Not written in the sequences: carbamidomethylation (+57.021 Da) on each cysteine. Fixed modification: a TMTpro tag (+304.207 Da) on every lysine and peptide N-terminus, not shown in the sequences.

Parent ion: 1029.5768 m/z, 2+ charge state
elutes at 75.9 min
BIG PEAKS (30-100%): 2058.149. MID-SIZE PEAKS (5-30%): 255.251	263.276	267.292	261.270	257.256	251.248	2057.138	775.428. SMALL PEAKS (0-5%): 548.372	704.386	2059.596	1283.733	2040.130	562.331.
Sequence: QEAAAPGPAAGGEVPK
Est. probability: 0.60
Neutral mass: 2057.139 Da
Ions assigned: 548.372 is y2, 1283.733 is y11, 704.386 is b4, 775.428 is b5, 2058.149 is p

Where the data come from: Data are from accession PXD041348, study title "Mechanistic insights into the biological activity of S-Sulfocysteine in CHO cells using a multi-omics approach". Sample organism: Cricetulus griseus. Recorded for this sample: run type: fraction series; strain: CHO-K1 GS; material: cells; extract: tryptic peptides, high pH reversed-phase fraction; fraction: fraction 2. Cleaved with trypsin. Data were collected on timsTOF Pro.